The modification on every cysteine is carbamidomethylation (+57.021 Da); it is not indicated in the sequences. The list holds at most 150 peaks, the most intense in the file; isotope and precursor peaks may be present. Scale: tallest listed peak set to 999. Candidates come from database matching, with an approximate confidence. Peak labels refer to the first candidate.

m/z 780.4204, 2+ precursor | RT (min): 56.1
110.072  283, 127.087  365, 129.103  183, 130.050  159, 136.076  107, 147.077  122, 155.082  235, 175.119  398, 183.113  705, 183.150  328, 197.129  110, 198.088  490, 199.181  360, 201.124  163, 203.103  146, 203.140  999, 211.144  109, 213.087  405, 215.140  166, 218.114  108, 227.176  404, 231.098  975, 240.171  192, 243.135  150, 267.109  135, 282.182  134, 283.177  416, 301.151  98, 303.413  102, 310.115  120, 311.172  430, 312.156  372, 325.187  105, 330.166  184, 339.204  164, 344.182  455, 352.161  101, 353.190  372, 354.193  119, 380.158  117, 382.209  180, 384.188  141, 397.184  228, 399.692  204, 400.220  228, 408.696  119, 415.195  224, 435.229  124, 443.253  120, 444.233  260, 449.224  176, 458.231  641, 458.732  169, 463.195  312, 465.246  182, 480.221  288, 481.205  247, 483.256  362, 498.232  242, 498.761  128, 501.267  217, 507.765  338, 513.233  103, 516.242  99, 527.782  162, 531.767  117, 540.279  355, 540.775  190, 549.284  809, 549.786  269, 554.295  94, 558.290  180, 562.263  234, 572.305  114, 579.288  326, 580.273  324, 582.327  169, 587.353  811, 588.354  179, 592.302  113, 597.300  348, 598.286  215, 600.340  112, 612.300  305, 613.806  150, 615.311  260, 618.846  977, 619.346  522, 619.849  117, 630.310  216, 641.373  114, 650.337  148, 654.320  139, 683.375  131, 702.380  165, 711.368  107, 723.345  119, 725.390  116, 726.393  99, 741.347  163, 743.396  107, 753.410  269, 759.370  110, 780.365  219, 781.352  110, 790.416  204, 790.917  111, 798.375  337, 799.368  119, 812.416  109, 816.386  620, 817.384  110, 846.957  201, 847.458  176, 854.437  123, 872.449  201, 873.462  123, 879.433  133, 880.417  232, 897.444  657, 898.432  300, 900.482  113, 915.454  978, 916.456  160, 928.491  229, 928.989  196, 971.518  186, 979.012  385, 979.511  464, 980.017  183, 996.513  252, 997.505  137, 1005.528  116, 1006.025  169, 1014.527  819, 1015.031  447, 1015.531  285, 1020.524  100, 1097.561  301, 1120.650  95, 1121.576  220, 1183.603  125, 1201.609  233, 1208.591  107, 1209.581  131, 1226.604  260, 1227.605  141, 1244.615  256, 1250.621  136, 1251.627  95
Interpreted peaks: y2 +LA (203.140) | b4 (415.195) | b5 +T (516.242) | b6 +V (615.311) | b8 +GS (759.370) | b9 +G (816.386) | b9^2 (408.696) | b10 +V (915.454) | b10^2 (458.231) | b11 +V (1014.527) | b11^2 (507.765) | b12^2 +T (558.290) | b13 +E (1244.615) | b4-H2O (397.184) | b5-H2O (498.232) | b6-H2O (597.300) | b6-NH3 (598.286) | b7-H2O (654.320) | b8-H2O (741.347) | b9-H2O (798.375) | b9-H2O^2 (399.692) | b10-H2O (897.444) | b10-NH3 (898.432) | b10-H2O^2 (449.224) | b11-H2O (996.513) | b11-H2O^2 (498.761) | b12-H2O (1097.561) | b12-H2O^2 (549.284) | b13-H2O (1226.604) | b13-H2O^2 (613.806) | internal VGSG (301.151) | internal VTE-H2O (312.156) | internal VTE (330.166) | internal TEI (344.182) | internal VTEI (443.253) | b10^2+i (458.732) | b12-H2O^2+i (549.786) | b9+i (817.384) | b10+i (916.456) | b11+i (1015.531) | b13-H2O+i (1227.605)
Candidate peptides:
- EGGK(+43.01)TVGSGVVTEILA (medium, 80%)

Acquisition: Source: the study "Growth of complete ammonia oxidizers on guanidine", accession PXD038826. Derived from Candidatus Nitrospira inopinata. Protease for the digest: trypsin. The spectra come from Q Exactive HF, and fragmentation was by HCD.